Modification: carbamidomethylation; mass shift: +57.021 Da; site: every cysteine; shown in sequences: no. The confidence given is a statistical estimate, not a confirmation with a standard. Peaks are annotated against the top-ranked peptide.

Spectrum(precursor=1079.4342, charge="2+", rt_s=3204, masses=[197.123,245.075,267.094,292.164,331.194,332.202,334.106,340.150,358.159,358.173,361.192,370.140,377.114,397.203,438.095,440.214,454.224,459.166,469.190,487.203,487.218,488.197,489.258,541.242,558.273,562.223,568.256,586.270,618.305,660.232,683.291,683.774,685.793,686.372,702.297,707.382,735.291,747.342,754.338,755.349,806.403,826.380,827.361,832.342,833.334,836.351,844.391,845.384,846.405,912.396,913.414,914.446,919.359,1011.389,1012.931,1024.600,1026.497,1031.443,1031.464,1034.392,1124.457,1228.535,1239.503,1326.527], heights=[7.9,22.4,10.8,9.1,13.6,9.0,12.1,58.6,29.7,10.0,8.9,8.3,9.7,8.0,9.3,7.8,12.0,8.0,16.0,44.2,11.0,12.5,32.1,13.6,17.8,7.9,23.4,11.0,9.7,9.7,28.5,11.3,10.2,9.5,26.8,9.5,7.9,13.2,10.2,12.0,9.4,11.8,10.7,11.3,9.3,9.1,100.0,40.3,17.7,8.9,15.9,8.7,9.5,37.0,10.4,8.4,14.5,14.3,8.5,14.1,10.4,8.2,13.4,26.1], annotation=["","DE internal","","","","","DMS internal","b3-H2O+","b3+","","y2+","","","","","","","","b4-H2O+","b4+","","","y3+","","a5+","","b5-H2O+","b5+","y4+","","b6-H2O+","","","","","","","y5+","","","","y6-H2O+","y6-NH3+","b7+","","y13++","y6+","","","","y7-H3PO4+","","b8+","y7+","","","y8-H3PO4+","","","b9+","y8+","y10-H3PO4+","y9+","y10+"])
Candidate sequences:
#1 ELDEVDMSDLS[Phospho]PEEQWR, 0.99
Theoretical neutral mass: 2156.8609 Da
Precursor error: -3.3 ppm
Cleavages seen: 12 of 16
Organism: Homo sapiens
Precursor neutral mass: 2156.854 Da
Order not fixed by the main ion series: E1-D3, D6-M7, W16-R17

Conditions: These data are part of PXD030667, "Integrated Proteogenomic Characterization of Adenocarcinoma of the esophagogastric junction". The biological material was derived from Homo sapiens. The proteins underwent trypsin digestion. Instrument = autoflex.